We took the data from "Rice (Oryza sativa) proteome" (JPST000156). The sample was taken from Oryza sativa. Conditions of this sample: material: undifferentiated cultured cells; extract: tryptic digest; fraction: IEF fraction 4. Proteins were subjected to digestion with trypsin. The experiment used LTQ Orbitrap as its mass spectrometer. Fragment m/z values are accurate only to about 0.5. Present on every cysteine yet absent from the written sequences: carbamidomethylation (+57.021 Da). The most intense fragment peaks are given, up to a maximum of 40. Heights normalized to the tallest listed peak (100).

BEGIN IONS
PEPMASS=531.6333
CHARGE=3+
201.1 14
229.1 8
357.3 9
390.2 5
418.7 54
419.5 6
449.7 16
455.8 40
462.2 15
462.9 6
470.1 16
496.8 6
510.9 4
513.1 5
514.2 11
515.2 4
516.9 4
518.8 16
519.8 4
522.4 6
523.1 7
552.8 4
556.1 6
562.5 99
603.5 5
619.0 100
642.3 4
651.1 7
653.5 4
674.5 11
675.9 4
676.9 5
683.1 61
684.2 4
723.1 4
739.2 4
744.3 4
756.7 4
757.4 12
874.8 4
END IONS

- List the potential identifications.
  DLQISLSGPHSILGR
Estimated confidence: 99%

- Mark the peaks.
  390.2 is y7++, 418.7 is y8++, 462.2 is y9++, 518.8 is y10++, 562.5 is y11++, 619.0 is y12++, 683.1 is y13++, 455.8 is y13+++, 229.1 is b2, 357.3 is b3, 470.1 is b4, 757.4 is b7, 201.1 is a2